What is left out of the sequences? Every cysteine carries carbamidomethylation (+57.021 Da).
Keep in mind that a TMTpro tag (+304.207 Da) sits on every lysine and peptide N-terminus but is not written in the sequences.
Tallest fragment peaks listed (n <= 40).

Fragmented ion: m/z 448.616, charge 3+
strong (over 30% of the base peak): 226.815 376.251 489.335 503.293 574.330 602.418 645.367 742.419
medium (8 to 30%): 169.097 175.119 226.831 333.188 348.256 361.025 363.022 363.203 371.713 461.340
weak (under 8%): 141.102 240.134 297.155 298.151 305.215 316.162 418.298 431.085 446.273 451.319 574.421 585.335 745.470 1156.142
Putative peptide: AIIPAAGLGTR (prob. 99%)
Mods: only the fixed ones
Chemical formula: C54[13C]7H107N15[15N]2O16
Monoisotopic mass: 1342.8257 Da
Precursor neutral mass: 1342.826 Da
Ion assignments:
m/z 489.335: b2
m/z 376.251: b1
m/z 742.419: y8
m/z 602.418: b3
m/z 574.330: y6
m/z 645.367: y7
m/z 503.293: y5
m/z 371.713: y8^2+
m/z 169.097: int PA
m/z 333.188: y3
m/z 348.256: a1
m/z 461.340: a2
m/z 175.119: y1
m/z 363.203: y8-NH3^2+
m/z 141.102: int PA-CO
m/z 574.421: a3
m/z 240.134: int PAA
m/z 305.215: tag ion
m/z 316.162: y3-NH3
m/z 297.155: int PAAG
m/z 446.273: y4

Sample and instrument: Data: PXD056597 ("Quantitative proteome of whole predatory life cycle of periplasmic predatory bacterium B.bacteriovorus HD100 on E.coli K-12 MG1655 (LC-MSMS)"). Organism of origin: Bdellovibrio bacteriovorus HD100. Recorded for this sample: strain: HD100 and K-12 MG1655; material: cell pellet; genotype: wild type; medium: Ca/HEPES buffer. Digestion: trypsin. Instrument = Orbitrap Fusion Lumos.